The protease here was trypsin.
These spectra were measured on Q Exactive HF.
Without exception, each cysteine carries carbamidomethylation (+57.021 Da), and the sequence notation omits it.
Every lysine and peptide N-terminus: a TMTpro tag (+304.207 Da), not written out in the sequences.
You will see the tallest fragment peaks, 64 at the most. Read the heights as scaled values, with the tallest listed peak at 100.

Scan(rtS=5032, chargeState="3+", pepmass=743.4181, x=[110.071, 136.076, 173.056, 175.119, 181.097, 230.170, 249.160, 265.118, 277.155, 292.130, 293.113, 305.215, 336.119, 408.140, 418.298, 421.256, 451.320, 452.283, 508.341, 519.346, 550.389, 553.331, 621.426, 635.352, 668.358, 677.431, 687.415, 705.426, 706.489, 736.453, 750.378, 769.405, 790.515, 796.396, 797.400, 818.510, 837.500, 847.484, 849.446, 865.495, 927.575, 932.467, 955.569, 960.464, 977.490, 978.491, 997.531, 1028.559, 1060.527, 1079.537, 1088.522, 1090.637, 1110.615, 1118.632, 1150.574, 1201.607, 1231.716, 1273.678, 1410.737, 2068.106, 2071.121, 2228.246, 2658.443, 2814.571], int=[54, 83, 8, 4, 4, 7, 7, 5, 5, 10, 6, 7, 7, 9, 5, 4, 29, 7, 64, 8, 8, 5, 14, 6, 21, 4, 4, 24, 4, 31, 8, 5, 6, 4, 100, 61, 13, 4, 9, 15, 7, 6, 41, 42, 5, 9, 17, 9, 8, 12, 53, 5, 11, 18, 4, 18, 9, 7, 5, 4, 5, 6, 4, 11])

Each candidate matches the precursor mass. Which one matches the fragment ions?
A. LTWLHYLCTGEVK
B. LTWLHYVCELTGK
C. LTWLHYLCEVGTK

A, which is LTWLHYLCTGEVK.

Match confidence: 99%
Peak identities: [(110.071, "Imm-H"), (136.076, "Imm-Y"), (249.160, "internal YL-CO"), (277.155, "internal YL"), (305.215, "intact tag"), (418.298, "b1"), (451.320, "y1"), (519.346, "b2"), (550.389, "y2"), (677.431, "a3"), (687.415, "b3-H2O"), (705.426, "b3"), (736.453, "y4"), (790.515, "a4"), (818.510, "b4"), (837.500, "y5"), (927.575, "a5"), (955.569, "b5"), (997.531, "y6"), (1090.637, "a6"), (1110.615, "y7"), (1118.632, "b6"), (1231.716, "b7"), (1273.678, "y8"), (1410.737, "y9"), (2228.246, "prec")]